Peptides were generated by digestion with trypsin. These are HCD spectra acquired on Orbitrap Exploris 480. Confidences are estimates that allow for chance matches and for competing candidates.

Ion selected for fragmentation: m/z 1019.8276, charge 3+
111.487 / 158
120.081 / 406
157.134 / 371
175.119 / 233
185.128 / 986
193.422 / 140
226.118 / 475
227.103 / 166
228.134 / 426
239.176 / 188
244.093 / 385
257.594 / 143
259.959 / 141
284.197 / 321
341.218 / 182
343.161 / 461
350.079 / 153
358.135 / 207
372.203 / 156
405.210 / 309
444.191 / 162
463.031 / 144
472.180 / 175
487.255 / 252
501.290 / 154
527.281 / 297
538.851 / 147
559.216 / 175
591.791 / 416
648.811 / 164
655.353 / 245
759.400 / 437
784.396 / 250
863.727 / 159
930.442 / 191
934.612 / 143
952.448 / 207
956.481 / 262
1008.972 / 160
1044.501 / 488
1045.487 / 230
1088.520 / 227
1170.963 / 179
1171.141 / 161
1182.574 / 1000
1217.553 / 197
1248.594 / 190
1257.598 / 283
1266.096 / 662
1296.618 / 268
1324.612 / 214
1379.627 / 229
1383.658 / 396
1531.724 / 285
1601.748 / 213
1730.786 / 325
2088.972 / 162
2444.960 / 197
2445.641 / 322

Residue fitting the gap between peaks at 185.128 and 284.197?
The observed gap, 99.069, agrees with the residue mass of valine (V), 99.068.

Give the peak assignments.
175.119 is y1 +R | 405.210 is y3 +TE | 655.353 is y5 +HL | 784.396 is y6 +E | 956.481 is y8 +TA | 1182.574 is y10 +PE | 591.791 is y10++ | 1296.618 is y11 +N | 648.811 is y11++ | 1383.658 is y12 +S | 1601.748 is y14 +AF | 1730.786 is y15 +E | 1044.501 is y18++ +PFL | 1217.553 is y21++ +QMS | 1266.096 is y22++ +P | 185.128 is b2 +AL | 284.197 is b3 +V | 527.281 is b5 +QD | 1257.598 is y22-NH3++ | 952.448 is b9-H2O | 157.134 is a2 | 226.118 is int PQ | 227.103 is int PE | 228.134 is int VQ | 244.093 is int QD | 341.218 is int LVQ | 343.161 is int VQD | 444.191 is int PQMS | 487.255 is int PFLE | 120.081 is imm F

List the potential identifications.
ALVQDPQMSPFLEAFSNPETAEHLTER [0.99]

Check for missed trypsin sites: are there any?
No.

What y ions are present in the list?
y1, y3, y5, y6, y8, y10, y11, y12, y14, y15, y18, y21 and y22.

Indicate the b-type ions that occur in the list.
b2, b3 and b5.